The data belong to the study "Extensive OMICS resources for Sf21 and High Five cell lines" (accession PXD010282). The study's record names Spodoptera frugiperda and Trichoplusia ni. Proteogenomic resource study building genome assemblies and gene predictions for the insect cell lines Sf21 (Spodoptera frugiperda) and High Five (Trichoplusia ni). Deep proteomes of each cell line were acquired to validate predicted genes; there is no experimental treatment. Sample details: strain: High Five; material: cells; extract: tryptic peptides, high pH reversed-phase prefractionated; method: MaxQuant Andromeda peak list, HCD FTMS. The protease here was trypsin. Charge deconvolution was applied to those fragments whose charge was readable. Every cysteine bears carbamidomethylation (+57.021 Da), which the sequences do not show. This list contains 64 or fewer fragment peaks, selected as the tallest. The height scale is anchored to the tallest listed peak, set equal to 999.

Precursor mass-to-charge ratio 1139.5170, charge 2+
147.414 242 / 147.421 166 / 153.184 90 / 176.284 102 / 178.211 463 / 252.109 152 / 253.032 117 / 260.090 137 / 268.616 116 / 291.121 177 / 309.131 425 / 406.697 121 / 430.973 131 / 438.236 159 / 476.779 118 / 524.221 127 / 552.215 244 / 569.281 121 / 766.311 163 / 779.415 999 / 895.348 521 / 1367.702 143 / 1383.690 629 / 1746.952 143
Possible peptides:
1. NGHNEVDEPMFTQPLMYQK	probable
Modified residues: none
Monoisotopic mass: 2277.0194 Da
Share of listed intensity explained: 64%
Protein match: 2-oxoglutarate dehydrogenase, mitochondrial (LOC113495459, A0A7E5VP95)
Residues: 523-541
Species: Trichoplusia ni
Observed mass: 2277.019 Da
Assignments:
  252.109 HN internal
  291.121 b3-H2O
  309.131 b3
  438.236 y3
  524.221 a5
  552.215 b5
  569.281 y4
  766.311 b7
  779.415 y6
  895.348 b8
  1383.690 y11